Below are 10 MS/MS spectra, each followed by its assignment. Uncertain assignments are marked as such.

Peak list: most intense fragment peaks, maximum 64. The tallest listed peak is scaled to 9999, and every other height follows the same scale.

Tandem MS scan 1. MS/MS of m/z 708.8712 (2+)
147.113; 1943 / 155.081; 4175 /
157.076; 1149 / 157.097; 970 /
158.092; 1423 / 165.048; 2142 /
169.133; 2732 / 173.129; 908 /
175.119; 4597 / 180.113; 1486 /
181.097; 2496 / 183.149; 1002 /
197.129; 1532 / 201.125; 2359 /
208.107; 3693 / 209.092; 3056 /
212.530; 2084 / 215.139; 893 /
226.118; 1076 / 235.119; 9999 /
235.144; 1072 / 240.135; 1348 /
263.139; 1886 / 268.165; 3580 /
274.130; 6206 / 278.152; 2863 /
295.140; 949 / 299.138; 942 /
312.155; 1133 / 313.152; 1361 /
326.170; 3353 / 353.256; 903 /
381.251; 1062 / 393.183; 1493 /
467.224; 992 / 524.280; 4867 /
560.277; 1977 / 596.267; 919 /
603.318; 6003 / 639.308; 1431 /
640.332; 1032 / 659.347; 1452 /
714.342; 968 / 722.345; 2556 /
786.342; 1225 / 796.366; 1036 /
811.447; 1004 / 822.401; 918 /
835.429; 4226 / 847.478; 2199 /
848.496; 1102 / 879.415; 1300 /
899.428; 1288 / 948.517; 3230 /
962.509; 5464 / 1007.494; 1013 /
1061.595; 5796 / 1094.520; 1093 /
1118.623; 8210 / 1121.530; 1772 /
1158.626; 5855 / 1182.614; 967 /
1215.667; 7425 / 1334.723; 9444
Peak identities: none
Candidate sequences: no confident match

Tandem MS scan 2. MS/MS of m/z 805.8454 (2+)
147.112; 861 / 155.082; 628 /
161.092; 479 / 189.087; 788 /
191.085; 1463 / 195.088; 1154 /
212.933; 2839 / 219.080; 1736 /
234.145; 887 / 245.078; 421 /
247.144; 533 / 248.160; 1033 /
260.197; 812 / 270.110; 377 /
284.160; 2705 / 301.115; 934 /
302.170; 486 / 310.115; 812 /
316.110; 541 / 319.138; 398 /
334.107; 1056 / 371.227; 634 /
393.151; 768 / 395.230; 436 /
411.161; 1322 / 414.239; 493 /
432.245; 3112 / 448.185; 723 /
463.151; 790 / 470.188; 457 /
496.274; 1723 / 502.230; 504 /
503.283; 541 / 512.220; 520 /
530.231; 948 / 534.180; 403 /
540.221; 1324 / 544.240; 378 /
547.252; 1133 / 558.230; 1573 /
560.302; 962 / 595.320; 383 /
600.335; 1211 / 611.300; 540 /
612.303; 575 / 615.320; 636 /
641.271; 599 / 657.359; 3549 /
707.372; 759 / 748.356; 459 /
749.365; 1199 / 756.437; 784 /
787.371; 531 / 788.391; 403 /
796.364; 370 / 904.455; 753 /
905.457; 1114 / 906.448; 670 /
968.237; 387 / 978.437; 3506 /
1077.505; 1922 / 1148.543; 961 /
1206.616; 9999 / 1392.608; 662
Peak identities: none
Candidate sequences: not identified

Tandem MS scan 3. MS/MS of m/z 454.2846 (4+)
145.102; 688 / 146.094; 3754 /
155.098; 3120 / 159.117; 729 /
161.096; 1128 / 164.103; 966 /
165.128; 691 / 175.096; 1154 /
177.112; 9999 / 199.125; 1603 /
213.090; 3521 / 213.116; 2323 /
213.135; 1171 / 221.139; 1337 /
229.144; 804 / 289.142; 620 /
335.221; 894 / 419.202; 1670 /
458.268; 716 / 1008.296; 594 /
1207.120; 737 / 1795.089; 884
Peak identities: none
Candidate sequences: unknown

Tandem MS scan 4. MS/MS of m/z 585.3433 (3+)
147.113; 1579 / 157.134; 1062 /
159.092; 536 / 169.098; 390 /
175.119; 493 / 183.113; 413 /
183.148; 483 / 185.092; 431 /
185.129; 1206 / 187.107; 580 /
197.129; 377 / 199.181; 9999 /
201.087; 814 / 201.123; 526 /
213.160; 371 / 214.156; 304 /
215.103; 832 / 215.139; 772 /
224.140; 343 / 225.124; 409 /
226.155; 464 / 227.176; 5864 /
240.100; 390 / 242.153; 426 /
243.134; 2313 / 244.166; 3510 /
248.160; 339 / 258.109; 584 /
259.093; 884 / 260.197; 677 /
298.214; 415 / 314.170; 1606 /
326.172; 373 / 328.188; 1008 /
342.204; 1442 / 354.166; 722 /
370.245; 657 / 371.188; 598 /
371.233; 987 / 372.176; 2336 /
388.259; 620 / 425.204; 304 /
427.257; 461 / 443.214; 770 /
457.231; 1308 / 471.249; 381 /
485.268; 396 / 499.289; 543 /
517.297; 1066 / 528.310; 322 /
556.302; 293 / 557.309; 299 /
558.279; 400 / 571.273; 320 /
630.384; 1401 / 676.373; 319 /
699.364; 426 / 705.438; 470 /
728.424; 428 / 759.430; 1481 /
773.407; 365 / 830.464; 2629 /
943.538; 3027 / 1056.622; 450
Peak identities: none
Candidate sequences: no confident match

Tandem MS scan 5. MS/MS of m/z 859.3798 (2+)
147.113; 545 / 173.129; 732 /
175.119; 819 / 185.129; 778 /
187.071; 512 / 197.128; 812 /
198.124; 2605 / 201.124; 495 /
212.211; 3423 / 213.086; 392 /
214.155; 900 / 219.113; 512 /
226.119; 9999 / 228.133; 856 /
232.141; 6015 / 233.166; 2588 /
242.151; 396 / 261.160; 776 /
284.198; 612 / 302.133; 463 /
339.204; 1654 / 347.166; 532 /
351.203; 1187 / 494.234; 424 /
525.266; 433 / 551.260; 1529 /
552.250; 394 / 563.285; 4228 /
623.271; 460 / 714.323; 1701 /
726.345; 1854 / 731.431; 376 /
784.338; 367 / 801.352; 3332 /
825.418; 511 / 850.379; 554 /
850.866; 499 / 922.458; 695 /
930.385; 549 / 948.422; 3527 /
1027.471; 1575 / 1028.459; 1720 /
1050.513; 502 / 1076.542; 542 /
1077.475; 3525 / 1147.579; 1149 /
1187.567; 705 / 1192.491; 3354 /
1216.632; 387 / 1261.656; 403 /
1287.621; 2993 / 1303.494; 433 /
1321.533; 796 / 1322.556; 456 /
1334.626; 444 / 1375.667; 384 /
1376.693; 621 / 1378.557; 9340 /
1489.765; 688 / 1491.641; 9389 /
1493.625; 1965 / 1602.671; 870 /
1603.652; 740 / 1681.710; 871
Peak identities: none
Candidate sequences: unknown

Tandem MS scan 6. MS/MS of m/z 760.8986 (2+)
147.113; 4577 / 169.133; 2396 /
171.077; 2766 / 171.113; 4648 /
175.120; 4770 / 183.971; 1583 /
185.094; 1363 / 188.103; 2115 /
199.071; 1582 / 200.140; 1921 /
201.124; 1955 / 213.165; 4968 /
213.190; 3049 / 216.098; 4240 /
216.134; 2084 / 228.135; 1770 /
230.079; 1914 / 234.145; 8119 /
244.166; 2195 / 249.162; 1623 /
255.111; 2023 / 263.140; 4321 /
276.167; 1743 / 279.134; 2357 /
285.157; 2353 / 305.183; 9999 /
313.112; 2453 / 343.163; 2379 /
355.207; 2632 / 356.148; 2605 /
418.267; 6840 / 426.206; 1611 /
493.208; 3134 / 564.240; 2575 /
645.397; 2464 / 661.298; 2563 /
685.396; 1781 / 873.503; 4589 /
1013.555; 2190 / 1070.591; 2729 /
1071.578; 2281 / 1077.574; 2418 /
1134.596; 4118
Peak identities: none
Candidate sequences: none found

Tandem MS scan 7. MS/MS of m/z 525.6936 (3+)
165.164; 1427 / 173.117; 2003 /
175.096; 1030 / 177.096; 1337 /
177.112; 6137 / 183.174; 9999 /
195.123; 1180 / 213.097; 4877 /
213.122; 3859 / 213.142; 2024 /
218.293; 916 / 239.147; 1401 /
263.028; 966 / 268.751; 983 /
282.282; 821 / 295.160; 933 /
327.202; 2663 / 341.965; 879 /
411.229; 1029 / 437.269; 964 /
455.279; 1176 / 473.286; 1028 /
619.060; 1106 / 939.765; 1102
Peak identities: none
Candidate sequences: none found

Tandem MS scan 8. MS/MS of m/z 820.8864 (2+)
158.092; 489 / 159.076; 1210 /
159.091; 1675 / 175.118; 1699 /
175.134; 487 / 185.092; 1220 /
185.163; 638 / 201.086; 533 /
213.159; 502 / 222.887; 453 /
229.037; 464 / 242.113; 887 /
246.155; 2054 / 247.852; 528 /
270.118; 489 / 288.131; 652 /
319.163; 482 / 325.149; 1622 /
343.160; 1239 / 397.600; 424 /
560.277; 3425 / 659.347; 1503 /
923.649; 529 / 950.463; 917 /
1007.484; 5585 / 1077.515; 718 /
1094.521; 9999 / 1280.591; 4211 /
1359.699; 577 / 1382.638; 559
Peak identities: none
Candidate sequences: unknown

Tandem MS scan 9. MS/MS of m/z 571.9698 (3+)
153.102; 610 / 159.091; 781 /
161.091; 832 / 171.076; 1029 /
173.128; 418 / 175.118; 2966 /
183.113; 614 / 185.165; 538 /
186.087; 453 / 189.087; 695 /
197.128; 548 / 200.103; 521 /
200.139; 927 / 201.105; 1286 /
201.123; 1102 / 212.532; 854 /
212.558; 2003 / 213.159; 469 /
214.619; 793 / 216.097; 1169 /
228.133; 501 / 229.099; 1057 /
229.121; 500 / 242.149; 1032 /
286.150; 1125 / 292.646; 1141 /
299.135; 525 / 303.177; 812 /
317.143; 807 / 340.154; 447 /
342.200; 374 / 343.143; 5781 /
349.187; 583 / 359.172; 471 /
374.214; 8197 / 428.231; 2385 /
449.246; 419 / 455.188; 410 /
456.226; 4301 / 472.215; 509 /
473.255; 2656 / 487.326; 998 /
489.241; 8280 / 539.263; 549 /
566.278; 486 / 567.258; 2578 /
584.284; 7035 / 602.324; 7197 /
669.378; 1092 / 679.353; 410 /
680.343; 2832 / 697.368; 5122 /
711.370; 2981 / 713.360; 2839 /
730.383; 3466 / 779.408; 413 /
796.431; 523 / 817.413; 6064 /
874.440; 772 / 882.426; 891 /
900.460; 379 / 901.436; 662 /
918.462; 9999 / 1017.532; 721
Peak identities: none
Candidate sequences: no peptide assigned

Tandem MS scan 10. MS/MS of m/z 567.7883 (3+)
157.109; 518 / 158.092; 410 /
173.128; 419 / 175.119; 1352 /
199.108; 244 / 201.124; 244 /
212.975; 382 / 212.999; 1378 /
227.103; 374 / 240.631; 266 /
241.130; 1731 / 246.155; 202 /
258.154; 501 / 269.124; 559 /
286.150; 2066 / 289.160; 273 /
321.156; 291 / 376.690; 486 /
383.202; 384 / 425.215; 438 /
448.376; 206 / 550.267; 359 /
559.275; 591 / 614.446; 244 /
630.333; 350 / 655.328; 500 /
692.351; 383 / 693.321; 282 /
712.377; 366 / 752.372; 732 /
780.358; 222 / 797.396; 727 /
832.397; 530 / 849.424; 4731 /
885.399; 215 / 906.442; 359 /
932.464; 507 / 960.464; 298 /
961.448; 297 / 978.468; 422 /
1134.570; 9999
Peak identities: none
Candidate sequences: none found

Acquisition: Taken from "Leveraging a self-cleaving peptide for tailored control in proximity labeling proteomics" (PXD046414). The material is from Homo sapiens. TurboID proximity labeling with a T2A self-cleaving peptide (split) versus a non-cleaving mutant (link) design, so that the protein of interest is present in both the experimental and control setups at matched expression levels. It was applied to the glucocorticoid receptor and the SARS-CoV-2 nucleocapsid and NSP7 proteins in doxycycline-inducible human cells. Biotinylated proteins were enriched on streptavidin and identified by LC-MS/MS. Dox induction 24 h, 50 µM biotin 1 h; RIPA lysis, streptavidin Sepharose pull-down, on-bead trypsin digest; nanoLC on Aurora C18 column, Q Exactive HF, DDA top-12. Proteins were digested with trypsin. Instrument for these spectra: Q Exactive HF. Where isotope peaks gave a fragment's charge, it was converted to its singly charged m/z.